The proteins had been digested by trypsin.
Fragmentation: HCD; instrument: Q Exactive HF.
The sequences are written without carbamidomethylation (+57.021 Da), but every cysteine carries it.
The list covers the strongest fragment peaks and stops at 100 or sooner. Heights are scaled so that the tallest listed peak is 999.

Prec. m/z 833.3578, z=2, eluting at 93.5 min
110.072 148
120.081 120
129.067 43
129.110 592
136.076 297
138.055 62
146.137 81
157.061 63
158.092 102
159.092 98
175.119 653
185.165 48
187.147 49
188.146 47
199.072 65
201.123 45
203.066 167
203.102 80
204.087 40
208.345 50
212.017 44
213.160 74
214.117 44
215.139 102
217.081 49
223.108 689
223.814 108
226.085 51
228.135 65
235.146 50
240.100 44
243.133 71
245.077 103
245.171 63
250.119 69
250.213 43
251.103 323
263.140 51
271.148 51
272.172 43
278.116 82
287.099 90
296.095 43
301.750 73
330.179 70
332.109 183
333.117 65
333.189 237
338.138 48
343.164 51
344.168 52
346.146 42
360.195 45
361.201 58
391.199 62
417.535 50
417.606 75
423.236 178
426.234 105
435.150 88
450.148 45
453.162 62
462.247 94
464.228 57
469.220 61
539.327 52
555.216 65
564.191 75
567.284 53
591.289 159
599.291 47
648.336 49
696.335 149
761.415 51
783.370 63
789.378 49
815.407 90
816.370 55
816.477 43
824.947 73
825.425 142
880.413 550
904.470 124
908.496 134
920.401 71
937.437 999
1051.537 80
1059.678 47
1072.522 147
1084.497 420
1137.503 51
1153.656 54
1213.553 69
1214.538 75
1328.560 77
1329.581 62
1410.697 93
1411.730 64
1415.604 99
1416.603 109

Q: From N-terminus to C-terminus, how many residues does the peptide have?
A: Its length is 15 residues.

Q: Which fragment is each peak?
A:
mz,ion
175.119,y1+ +R
423.236,y3+ +FT
696.335,y6+ +GTD
783.370,y7+ +S
880.413,y8+ +P
937.437,y9+ +G
469.220,y9++
1084.497,y10+ +F
1213.553,y11+ +E
1328.560,y12+ +D
1415.604,y13+ +S
251.103,b2+ +SY
338.138,b3+ +S
453.162,b4+ +D
158.092,y1-NH3+
920.401,y9-NH3+
435.150,b4-H2O+
564.191,b5-H2O+
223.108,a2+
199.072,internal-TD-H2O
203.066,internal-SD
217.081,internal-TD
245.077,internal-DE
332.109,internal-SDE
343.164,internal-PSGT
120.081,immonium F
136.076,immonium Y
1416.603,y13+ M+1

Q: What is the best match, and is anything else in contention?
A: SYSDEFGPSGTDFTR - 0.99

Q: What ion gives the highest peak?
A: The m/z 937.437 peak is y9+, meaning the last 9 residues (GPSGTDFTR), charge 1+.

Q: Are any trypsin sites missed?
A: No.

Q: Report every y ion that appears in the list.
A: y1, y3, y6, y7, y8, y9, y10, y11, y12 and y13.